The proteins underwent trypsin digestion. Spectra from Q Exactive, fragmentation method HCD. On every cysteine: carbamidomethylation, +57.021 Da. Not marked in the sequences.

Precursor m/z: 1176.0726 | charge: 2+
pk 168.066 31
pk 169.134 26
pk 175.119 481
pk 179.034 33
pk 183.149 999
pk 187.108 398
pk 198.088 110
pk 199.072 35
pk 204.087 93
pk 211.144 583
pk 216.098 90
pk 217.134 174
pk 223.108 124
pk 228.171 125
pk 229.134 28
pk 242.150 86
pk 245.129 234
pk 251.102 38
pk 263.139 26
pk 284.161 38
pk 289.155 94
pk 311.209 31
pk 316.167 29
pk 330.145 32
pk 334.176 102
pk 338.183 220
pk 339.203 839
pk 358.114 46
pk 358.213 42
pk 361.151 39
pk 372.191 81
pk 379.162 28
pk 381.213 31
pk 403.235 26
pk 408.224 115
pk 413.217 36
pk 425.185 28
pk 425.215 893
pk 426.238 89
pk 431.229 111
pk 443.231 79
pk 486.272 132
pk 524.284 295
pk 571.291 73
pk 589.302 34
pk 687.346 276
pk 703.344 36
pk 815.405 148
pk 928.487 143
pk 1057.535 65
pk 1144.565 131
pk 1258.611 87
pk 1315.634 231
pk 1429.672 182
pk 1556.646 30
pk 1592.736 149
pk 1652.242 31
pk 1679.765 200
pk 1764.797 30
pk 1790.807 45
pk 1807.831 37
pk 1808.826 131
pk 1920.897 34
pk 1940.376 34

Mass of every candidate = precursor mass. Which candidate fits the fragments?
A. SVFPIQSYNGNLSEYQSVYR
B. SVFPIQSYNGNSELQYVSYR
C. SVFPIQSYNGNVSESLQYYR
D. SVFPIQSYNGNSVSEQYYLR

SVFPIQSYNGNSELQYVSYR (B).

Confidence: 0.99
Peak labels: 175.119 -> y1; 183.149 -> internal PI-28; 187.108 -> b2; 198.088 -> internal QS-18; 211.144 -> internal PI; 216.098 -> internal QS; 217.134 -> internal FP-28; 223.108 -> internal SY-28; 242.150 -> internal IQ; 245.129 -> internal FP; 251.102 -> internal SY; 263.139 -> internal YV; 316.167 -> b3-18; 334.176 -> b3; 338.183 -> y2; 339.203 -> internal PIQ; 358.213 -> internal FPI; 361.151 -> internal QSY-18; 379.162 -> internal QSY; 403.235 -> a4; 413.217 -> b4-18; 425.215 -> y3; 426.238 -> internal PIQS; 431.229 -> b4; 486.272 -> internal FPIQ; 524.284 -> y4; 589.302 -> internal PIQSY; 687.346 -> y5; 703.344 -> internal PIQSYN; 815.405 -> y6; 928.487 -> y7; 1057.535 -> y8; 1144.565 -> y9; 1258.611 -> y10; 1315.634 -> y11; 1429.672 -> y12; 1592.736 -> y13; 1679.765 -> y14; 1790.807 -> y15-17; 1807.831 -> y15; 1920.897 -> y16